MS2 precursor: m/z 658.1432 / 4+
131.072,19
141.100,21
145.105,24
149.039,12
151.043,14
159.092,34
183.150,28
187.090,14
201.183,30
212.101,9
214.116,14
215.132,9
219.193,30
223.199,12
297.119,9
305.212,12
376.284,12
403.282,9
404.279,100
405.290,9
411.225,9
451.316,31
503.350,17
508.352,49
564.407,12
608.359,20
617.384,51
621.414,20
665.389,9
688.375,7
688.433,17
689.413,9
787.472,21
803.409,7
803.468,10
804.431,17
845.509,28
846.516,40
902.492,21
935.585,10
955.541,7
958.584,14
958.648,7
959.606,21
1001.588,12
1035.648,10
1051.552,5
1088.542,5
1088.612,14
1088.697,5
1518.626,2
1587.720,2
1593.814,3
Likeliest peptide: [iTRAQ8plex]-VVNVELPIEANLVWQLGK[iTRAQ8plex]
Probability: 90%
Elemental formula: C108[13C]14H201N29[15N]2O32
Precursor mass error: -1.0 ppm
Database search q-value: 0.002
Source protein: Heat shock protein 105 kDa (HSPH1, Q92598)
Position in protein: 591-608
Taxon: Homo sapiens
Precursor neutral mass: 2628.544 Da
Residues the ladder does not order: V4-E5, P7-Q15, L16-G17
Labelled peaks:
m/z 451.316: y1
m/z 621.414: y3
m/z 404.279: b1
m/z 503.350: b2
m/z 617.384: b3
m/z 845.509: b5
m/z 958.584: b6
m/z 376.284: a1
m/z 411.225: int PIEA
m/z 159.092: imm W
m/z 305.212: tag ion

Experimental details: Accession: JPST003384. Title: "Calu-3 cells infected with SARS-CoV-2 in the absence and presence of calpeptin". The biological source of the sample is Homo sapiens. The sample: strain: Calu-3; material: cells. The digest was prepared with trypsin. The instrument was TripleTOF 5600.